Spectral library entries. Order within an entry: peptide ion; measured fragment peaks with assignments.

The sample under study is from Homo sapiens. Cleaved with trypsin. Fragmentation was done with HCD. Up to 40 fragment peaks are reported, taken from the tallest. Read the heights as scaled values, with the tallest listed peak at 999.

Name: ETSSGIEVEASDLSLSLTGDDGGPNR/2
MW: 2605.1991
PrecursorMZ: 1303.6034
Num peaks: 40
143.118 73
157.061 58
175.119 87 y1
183.112 66
195.076 100
212.102 62 internal PN
213.086 110 b2-H2O
214.082 64
300.155 63 internal GIE
351.129 66
369.139 64
369.183 84 y3-NH3
386.215 88 y3
408.150 78
426.161 233
443.236 80 y4
444.172 123 b5-H2O
456.207 60
483.230 78 y5-NH3
500.257 999 y5
529.261 84
539.244 82
557.255 166 b6-H2O
575.264 57 b6
615.284 430 y6
668.285 74
686.297 130 b7-H2O
730.310 65 y7
785.363 81 b8-H2O
787.331 356 y8
888.379 414 y9
1001.463 246 y10
1088.495 564 y11
1201.577 172 y12
1288.612 285 y13
1401.697 121 y14
1516.727 71 y15
1603.757 128 y16
1674.793 110 y17
1803.838 67 y18
Certainty: 99%

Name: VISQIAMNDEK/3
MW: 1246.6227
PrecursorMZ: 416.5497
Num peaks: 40
127.087 46
129.103 113 y1-H2O
130.087 41 y1-NH3
147.114 56 y1
159.114 29
175.091 27
181.062 62
185.166 363 a2
196.146 27
197.129 25
198.088 32 internal SQ-H2O
199.181 26
213.161 228 b2
216.099 221 internal SQ
230.078 50 internal ND
240.136 44
246.092 34 internal MN
258.146 195 y2-H2O
276.157 156 y2
284.163 32
300.192 25 b3
311.173 57 internal ISQ-H2O
317.219 28
329.184 93 internal ISQ
339.168 38
359.121 38 internal NDE
361.120 50 internal MND
391.185 69 y3
410.243 60 b4-H2O
428.253 83 b4
488.203 49 y4-NH3
505.228 131 y4
541.335 31 b5
636.269 205 y5
645.363 27
707.306 175 y6
820.393 62 y7
956.618 143
1035.483 117 y9
1247.637 999 p
Certainty: 99%

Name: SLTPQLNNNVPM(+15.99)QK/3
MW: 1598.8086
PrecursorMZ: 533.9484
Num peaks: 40
167.057 37
173.130 441 a2
201.125 290 b2
210.081 49
225.045 60
226.120 135 internal PQ
239.097 189
245.098 85 internal PM(+15.99)
258.147 53 y2-NH3
260.135 67 y4²⁺
275.173 68 y2
279.047 106
295.106 36
299.064 66
302.174 142 b3
306.994 47
309.159 47
313.027 85
339.205 42 internal PQL
364.026 67
373.157 48 internal PM(+15.99)Q
422.210 53 y3
455.266 321 y4-CH4SO
456.275 60
509.276 36 b5-H2O
519.264 999 y4
567.298 34
618.333 94 y5
641.320 38 y11-NH3²⁺
649.832 32 y11²⁺
650.336 42 y11²⁺ M+1
664.304 71
668.358 40
681.339 100 internal PQLNNN
732.367 34
780.408 44
782.389 37
807.407 38
960.460 32 y8
965.480 40 b9-NH3
Certainty: 99%

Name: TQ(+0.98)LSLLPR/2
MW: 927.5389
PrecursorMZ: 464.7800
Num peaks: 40
119.081 57
120.081 71
129.102 63
136.075 67
140.070 68
167.055 83
168.065 61
173.128 23 internal LS-CO
175.119 97 y1
185.092 75
195.077 27
201.123 54 internal LS
203.103 498 a2
213.086 105 b2-H2O
223.063 28
225.043 21
230.113 105
231.097 560 b2
231.120 20
234.081 20
255.145 125 y2-NH3
272.172 137 y2
294.952 29
343.015 27
344.182 30 b3
359.028 197
360.029 202
361.026 858
376.147 21
385.256 154 y3
429.086 25
431.087 386
447.116 25
454.971 24
455.956 25
498.339 163 y4
585.371 730 y5
698.455 999 y6
809.492 29 y7-H2O
827.491 50 y7
Certainty: 90%